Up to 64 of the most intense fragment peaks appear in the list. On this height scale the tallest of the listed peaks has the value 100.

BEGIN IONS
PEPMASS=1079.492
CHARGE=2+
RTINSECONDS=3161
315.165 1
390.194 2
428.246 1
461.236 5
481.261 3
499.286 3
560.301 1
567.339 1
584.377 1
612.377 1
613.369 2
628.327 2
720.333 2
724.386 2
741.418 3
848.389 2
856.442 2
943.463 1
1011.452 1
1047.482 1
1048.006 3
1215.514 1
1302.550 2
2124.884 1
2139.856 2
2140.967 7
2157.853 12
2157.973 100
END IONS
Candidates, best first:
#1 ISNLALEDSGM(ox)YQC(cam)VAENK, 0.99
Chemical formula: C89H144N24O34S2 | Intensity explained: 80%
Identified fragments: 2157.973 [parent] | 461.236 [y4] | 741.418 [b7] | 499.286 [b5] | 848.389 [y7] | 720.333 [y6] | 856.442 [b8] | 1302.550 [y11] | 724.386 [b7-NH3] | 390.194 [y3] | 612.377 [b6] | 943.463 [b9] | 315.165 [b3] | 1215.514 [y10] | 560.301 [y5] | 428.246 [b4] | 584.377 [a6] | 1011.452 [y8]

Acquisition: Protease used: trypsin. Measured on timsTOF Pro.